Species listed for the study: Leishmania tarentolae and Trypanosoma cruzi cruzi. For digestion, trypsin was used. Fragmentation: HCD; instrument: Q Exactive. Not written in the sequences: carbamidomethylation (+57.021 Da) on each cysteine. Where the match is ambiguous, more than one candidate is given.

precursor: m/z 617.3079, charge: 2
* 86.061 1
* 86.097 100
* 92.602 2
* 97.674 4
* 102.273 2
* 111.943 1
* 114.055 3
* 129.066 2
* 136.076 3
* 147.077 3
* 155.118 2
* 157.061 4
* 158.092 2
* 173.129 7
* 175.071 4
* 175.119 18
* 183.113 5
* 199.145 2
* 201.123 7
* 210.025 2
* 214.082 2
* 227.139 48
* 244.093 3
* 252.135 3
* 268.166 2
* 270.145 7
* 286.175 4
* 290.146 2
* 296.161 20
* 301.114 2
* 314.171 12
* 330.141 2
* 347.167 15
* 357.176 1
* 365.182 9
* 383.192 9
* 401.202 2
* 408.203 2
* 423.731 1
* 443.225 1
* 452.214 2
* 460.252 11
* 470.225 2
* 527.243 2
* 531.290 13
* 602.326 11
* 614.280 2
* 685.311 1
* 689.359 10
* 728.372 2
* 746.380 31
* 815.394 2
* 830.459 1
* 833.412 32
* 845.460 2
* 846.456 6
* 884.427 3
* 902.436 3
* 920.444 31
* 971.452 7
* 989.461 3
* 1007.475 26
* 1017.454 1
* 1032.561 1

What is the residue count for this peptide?
Its length is 13 residues.

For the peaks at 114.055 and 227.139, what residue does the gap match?
gap=113.084; residue=leucine or isoleucine (L/I); residue mass=113.084

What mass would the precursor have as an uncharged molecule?
Subtract 1.00728 from the m/z and multiply the result by 2: 1232.601 Da.

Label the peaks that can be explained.
| m/z | ion |
|---|---|
| 175.119 | y1 +R |
| 290.146 | y2 +D |
| 347.167 | y3 +G |
| 460.252 | y4 +L |
| 531.290 | y5 +A |
| 602.326 | y6 +A |
| 689.359 | y7 +S |
| 746.380 | y8 +G |
| 833.412 | y9 +S |
| 920.444 | y10 +S |
| 1007.475 | y11 +S |
| 114.055 | b1 +[+42.0106]-A |
| 227.139 | b2 +L |
| 314.171 | b3 +S |
| 401.202 | b4 +S |
| 158.092 | y1-NH3 |
| 330.141 | y3-NH3 |
| 443.225 | y4-NH3 |
| 728.372 | y8-H2O |
| 365.182 | y8-NH3²⁺ |
| 815.394 | y9-H2O |
| 408.203 | y9-H2O²⁺ |
| 902.436 | y10-H2O |
| 452.214 | y10-NH3²⁺ |
| 989.461 | y11-H2O |
| 296.161 | b3-H2O |
| 383.192 | b4-H2O |
| 470.225 | b5-H2O |
| 527.243 | b6-H2O |
| 614.280 | b7-H2O |
| 685.311 | b8-H2O |
| 86.061 | a1 |
| 199.145 | a2 |
| 286.175 | a3 |
| 147.077 | internal SS-CO |
| 157.061 | internal SS-H2O |
| 173.129 | internal LS-CO |
| 175.071 | internal SS |
| 183.113 | internal LS-H2O |
| 201.123 | internal LS |
| 357.176 | internal ALGD |
| 86.097 | imm L/I |

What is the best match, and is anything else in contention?
[+42.0106]-ALSSSGSAALGDR
Reliability: near certain
Also possible: none in contention

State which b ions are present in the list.
b1, b2, b3 and b4.

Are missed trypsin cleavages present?
None.